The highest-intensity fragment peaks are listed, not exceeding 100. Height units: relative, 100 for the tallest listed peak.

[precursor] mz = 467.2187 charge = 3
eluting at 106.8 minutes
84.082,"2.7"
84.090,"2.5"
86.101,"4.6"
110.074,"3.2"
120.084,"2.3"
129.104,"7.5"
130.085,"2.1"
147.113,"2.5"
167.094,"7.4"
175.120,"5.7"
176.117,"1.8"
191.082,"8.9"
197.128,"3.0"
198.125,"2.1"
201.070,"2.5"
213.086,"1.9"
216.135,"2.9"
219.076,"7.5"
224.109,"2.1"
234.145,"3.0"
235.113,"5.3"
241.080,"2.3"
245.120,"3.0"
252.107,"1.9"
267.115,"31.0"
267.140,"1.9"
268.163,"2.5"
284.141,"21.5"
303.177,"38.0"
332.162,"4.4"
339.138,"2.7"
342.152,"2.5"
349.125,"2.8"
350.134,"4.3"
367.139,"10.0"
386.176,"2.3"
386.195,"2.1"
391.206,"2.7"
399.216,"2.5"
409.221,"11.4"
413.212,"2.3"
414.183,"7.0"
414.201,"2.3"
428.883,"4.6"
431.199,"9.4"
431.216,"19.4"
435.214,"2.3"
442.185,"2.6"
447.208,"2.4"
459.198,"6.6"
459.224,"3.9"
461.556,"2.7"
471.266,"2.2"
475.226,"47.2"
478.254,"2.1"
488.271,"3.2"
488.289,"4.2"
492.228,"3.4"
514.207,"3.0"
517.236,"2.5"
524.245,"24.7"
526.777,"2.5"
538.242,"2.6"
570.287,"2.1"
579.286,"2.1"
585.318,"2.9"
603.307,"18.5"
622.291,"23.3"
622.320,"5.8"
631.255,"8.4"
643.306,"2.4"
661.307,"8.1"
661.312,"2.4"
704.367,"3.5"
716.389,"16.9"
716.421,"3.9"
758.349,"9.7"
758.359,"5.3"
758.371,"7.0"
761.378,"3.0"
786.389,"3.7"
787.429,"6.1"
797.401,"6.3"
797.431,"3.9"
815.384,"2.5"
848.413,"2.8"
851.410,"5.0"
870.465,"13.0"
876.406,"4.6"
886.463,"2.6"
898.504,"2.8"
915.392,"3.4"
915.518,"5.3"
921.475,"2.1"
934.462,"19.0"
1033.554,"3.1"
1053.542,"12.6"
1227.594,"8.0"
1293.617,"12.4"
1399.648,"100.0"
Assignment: DGH[Carbamidomethyl]FKPHDFSR
Chance of being right: 0.30
Other contenders: [Carbamidomethyl]-DGHFKPHDFSR (confidence 0.05)
Observed mass: 1398.634 Da
Fragment assignments (top candidate): 84.082 = imm. K-NH3 | 110.074 = imm. H | 175.120 = y1 | 245.120 = y2-NH3 | 339.138 = a3 | 349.125 = b3-H2O | 367.139 = b3 | 391.206 = y3-H2O | 409.221 = y3 | 428.883 = y10 3+ | 435.214 = y7-NH3 2+ | 514.207 = b4 | 524.245 = y4 | 643.306 = y5-H2O | 661.307 = y5 | 758.359 = y6 | 848.413 = a7 | 876.406 = b7 | 886.463 = y7 | 1227.594 = y9 | 1399.648 = precursor

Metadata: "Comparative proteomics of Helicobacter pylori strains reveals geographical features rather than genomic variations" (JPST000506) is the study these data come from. Sample details: organism: Helicobacter pylori. Proteins were digested with trypsin.